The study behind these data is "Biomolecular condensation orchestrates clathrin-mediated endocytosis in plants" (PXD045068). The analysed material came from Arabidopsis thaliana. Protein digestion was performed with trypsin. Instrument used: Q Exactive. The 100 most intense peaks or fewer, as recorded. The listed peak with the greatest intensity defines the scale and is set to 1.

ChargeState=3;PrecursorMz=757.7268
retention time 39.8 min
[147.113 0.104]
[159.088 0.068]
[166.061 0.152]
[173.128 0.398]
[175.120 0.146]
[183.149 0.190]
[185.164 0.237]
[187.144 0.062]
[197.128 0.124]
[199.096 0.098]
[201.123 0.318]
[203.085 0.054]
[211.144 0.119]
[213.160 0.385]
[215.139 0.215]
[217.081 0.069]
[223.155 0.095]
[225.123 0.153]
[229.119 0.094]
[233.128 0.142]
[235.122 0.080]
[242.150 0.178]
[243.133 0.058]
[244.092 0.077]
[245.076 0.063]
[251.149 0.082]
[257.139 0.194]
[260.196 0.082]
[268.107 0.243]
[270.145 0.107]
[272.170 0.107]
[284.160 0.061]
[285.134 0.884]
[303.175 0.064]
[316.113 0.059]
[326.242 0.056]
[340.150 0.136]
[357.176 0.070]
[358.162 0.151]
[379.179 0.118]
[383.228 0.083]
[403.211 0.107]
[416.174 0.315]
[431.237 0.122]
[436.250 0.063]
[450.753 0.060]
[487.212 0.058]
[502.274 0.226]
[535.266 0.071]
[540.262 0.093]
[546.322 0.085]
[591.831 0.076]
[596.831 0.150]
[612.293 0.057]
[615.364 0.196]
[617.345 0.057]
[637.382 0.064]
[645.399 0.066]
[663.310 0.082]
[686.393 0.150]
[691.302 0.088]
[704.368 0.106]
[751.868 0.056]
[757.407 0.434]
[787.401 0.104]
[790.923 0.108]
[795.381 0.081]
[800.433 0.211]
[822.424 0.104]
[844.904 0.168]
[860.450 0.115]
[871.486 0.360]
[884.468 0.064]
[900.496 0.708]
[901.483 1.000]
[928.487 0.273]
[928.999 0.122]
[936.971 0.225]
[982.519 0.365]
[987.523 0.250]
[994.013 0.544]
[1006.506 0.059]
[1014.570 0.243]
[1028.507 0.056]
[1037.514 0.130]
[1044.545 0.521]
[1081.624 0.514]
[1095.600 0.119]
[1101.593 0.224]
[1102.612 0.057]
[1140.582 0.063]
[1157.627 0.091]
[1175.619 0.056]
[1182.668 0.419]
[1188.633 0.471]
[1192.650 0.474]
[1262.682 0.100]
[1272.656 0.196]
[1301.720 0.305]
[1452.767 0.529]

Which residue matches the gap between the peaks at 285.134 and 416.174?
Gap 131.040: methionine (M), residue mass 131.040.

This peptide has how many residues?
The peptide is 20 residues long.

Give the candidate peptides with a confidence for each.
  FHMAGFKPYPLSSYVNATIK - 99%

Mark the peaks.
147.113 y1; 257.139 a2; 260.196 y2; 285.134 b2; 416.174 b3; 487.212 b4; 540.262 b9(2+); 546.322 y5; 596.831 y11(2+); 645.399 y6; 663.310 a6; 691.302 b6; 790.923 y14(2+); 884.468 y16-NH3(2+); 928.487 y17(2+); 982.519 y9; 994.013 y18(2+); 1095.600 y10; 1175.619 y11-NH3; 1192.650 y11; 1452.767 y13

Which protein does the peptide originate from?
Scarecrow-like protein 5 (SCL5, Q8H125), residues 543 to 562; number of other genes with the same peptide: 2.

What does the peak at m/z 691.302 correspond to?
What appears at m/z 691.302 is b6, namely the first 6 residues (FHMAGF), charge 1+.

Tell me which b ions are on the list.
b2, b3, b4, b6 and b9.